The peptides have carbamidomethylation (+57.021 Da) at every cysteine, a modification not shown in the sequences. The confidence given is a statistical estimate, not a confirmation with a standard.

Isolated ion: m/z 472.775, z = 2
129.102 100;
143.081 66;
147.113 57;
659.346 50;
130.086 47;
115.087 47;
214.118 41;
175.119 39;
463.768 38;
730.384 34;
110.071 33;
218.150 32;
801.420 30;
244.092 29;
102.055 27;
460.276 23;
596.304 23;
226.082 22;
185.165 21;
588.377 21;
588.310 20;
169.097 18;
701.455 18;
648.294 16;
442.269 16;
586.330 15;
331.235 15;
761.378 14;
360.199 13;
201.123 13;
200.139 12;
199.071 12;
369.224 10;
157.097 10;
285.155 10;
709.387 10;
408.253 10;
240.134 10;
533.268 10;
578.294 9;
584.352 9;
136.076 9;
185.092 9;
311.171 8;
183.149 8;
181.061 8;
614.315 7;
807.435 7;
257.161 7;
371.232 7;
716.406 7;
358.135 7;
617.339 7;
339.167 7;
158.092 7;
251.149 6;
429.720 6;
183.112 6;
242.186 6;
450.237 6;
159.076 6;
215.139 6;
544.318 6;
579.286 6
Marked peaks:
147.11	y1 +K
218.15	y2 +A
331.24	y3 +I
460.28	y4 +E
588.38	y5 +K
701.46	y6 +L
408.25	y7²⁺ +N
244.09	b2 +EN
614.32	b5 +LKE
129.10	y1-H2O
130.09	y1-NH3
200.14	y2-H2O
201.12	y2-NH3
442.27	y4-H2O
226.08	b2-H2O
339.17	b3-H2O
596.30	b5-H2O
709.39	b6-H2O
102.06	a1
463.77	precursor-H2O²⁺
Proposed peptides:
1) ENLKEIAK, probability 99%
Modifications: none
Calculated mass: 943.5338 Da
Matched intensity: 44%
Cleavages seen: 7 of 7
Organism: Homo sapiens
Precursor neutral mass: 943.535 Da

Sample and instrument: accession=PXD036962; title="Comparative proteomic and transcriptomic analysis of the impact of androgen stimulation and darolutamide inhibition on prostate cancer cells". The material is from Homo sapiens. The sample: strain: VCaP; material: prostate cancer cell line. The digestion used trypsin. Instrument: Q Exactive Plus; fragmentation: HCD.